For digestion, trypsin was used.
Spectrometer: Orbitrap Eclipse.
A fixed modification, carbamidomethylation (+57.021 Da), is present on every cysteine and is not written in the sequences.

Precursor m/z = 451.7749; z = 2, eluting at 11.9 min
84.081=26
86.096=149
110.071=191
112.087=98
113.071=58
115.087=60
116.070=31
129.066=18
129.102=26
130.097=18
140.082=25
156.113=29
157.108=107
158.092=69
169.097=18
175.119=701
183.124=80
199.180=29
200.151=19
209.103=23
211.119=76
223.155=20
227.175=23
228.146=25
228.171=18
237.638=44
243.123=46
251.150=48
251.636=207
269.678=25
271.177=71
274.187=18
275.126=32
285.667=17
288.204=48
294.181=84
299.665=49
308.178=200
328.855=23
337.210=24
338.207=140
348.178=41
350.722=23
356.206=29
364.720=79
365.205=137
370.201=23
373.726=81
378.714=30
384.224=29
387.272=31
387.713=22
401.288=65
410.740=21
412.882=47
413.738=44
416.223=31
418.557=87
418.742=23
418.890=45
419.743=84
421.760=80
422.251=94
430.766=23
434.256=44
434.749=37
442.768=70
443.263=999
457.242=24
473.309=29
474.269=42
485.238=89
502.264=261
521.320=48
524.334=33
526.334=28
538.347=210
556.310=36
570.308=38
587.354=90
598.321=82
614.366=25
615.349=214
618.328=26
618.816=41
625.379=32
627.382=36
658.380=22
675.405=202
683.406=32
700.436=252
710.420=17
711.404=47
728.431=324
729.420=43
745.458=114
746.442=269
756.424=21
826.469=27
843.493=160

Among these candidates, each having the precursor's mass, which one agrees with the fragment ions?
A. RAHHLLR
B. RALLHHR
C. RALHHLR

Candidate A: RAHHLLR. The counts of b and y ions that match are 17 for A, 8 for B and 11 for C.

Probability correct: 99%
Peaks accounted for:
imm(L/I)	86.096
imm(H)	110.071
imm(R-NH3)	112.087
y1-H2O	157.108
y1-NH3	158.092
y1	175.119
int. LL-CO	199.180
a2	200.151
int. AH	209.103
b2-NH3	211.119
int. HL-CO	223.155
int. LL	227.175
b2	228.146
b4-NH3++	243.123
int. HL	251.150
b4++	251.636
y4++	269.678
y2-NH3	271.177
int. HH	275.126
y2	288.204
b5-NH3++	299.665
b5++	308.178
a3	337.210
y5++	338.207
b3-NH3	348.178
b6-NH3++	356.206
b6++	364.720
b3	365.205
y6++	373.726
y3	401.288
precursor-H2O++	442.768
precursor-NH3++	443.263
a4	474.269
b4-NH3	485.238
b4	502.264
y4-NH3	521.320
y4	538.347
a5	587.354
b5-NH3	598.321
b5	615.349
y5-NH3	658.380
y5	675.405
a6	700.436
b6-H2O	710.420
b6-NH3	711.404
b6	728.431
y6-NH3	729.420
y6	746.442